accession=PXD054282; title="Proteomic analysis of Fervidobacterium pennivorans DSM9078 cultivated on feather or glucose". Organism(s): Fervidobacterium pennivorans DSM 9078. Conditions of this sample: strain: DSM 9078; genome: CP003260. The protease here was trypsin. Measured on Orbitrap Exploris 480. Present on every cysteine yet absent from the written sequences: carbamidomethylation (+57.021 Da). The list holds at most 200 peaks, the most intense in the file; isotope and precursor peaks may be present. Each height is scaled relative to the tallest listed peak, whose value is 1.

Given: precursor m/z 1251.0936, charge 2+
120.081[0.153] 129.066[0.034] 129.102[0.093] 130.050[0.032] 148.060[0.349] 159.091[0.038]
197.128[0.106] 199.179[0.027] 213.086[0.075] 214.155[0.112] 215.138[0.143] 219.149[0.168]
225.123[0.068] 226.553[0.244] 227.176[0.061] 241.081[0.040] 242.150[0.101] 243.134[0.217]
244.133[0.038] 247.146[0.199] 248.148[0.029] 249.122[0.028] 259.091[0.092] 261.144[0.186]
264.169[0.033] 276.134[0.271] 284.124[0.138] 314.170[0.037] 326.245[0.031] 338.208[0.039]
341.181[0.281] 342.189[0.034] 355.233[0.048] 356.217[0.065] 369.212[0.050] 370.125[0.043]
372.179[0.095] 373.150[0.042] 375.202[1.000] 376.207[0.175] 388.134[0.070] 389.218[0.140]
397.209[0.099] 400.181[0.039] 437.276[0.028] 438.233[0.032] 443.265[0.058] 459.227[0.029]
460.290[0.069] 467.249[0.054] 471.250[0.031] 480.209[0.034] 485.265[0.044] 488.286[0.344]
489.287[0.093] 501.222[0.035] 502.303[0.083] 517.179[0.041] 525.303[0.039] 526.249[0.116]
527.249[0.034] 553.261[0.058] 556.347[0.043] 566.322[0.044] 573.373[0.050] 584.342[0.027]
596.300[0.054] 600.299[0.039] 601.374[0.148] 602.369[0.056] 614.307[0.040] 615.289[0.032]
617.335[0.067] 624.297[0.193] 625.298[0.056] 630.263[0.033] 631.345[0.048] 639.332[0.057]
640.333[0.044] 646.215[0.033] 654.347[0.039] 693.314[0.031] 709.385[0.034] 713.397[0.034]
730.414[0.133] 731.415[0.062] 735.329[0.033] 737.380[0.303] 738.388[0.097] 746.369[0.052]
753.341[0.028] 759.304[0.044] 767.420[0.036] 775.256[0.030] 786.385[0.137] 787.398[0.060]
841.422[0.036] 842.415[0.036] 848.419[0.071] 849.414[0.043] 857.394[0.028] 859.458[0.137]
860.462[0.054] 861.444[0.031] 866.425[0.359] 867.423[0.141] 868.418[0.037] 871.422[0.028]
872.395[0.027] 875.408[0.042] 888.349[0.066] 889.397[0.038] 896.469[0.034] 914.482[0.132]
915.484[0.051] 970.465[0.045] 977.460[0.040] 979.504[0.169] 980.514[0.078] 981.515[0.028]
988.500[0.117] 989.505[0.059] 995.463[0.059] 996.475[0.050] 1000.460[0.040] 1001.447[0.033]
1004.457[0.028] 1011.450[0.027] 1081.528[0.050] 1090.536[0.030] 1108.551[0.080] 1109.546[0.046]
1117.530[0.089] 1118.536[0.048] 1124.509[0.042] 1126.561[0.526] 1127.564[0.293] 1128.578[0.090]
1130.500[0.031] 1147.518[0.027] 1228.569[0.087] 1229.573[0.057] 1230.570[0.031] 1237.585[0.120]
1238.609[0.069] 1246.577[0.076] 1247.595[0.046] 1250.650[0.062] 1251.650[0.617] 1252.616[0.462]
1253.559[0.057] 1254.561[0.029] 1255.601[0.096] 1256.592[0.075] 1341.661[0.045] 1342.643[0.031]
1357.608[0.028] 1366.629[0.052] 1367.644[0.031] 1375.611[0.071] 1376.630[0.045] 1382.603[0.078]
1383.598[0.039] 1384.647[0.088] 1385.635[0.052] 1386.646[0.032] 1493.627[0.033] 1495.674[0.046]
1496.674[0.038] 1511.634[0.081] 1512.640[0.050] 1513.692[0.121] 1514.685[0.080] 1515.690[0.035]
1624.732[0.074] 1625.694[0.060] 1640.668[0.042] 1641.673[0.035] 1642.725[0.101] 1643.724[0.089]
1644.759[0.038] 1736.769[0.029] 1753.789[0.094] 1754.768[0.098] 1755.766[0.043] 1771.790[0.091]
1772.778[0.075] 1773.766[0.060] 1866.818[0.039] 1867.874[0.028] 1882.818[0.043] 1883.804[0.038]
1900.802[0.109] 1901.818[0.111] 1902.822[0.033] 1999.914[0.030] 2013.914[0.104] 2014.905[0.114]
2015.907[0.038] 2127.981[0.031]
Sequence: VFQILEEEEEEPDKPDAIELE (secure)
Modifications: none
Calculated mass: 2500.1745 Da
Species: Fervidobacterium pennivorans
Precursor neutral mass: 2500.173 Da
Termini: one end was not made by the enzyme
Order not fixed by the main ion series: V1-F2, P12-D13, P15-E19
Assignments: 148.060 y1 | 261.144 y2 | 786.385 y7 | 914.482 y8 | 1126.561 y10 | 1255.601 y11 | 1384.647 y12 | 1513.692 y13 | 1642.725 y14 | 1771.790 y15 | 1900.802 y16 | 2013.914 y17 | 247.146 b2 | 375.202 b3 | 488.286 b4 | 601.374 b5 | 730.414 b6 | 859.458 b7 | 988.500 b8 | 1117.530 b9 | 1246.577 b10 | 1375.611 b11 | 130.050 y1-H2O | 243.134 y2-H2O | 372.179 y3-H2O | 485.265 y4-H2O | 896.469 y8-H2O | 1108.551 y10-H2O | 1237.585 y11-H2O | 1366.629 y12-H2O | 1495.674 y13-H2O | 1624.732 y14-H2O | 1625.694 y14-NH3 | 1753.789 y15-H2O | 1754.768 y15-NH3 | 1882.818 y16-H2O | 471.250 b4-NH3 | 584.342 b5-NH3 | 713.397 b6-NH3 | 842.415 b7-NH3 | 1228.569 b10-H2O | 1357.608 b11-H2O | 219.149 a2 | 460.290 a4 | 573.373 a5 | 199.179 int. IL-CO | 213.086 int. PD | 214.155 int. QI-CO | 227.176 int. IL | 241.081 int. EE-H2O | 242.150 int. QI | 259.091 int. EE | 276.134 int. FQ | 284.124 int. PDA | 314.170 int. AIE | 338.208 int. ILE-H2O | 341.181 int. PDK | 355.233 int. QIL | 356.217 int. ILE | 370.125 int. EEE-H2O | 388.134 int. EEE | 389.218 int. FQI | 397.209 int. PDAI | 438.233 int. PDKP | 501.222 int. LEEE | 502.303 int. FQIL | 517.179 int. EEEE | 526.249 int. PDAIE | 553.261 int. PDKPD | 624.297 int. PDKPDA | 639.332 int. PDAIEL | 120.081 Imm-F | 248.148 b2 M+1 | 376.207 b3 M+1 | 489.287 b4 M+1 | 527.249 int. PDAIE M+1 | 625.298 int. PDKPDA M+1 | 640.333 int. PDAIEL M+1 | 731.415 b6 M+1 | 860.462 b7 M+1 | 915.484 y8 M+1 | 989.505 b8 M+1 | 1109.546 y10-H2O M+1 | 1118.536 b9 M+1 | 1127.564 y10 M+1 | 1229.573 b10-H2O M+1 | 1230.570 b10-H2O M+2 | 1367.644 y12-H2O M+1 | 1496.674 y13-H2O M+1 | 1514.685 y13 M+1 | 1515.690 y13 M+2 | 1643.724 y14 M+1 | 1755.766 y15-NH3 M+1 | 1901.818 y16 M+1 | 1902.822 y16 M+2 | 2014.905 y17 M+1 | 2015.907 y17 M+2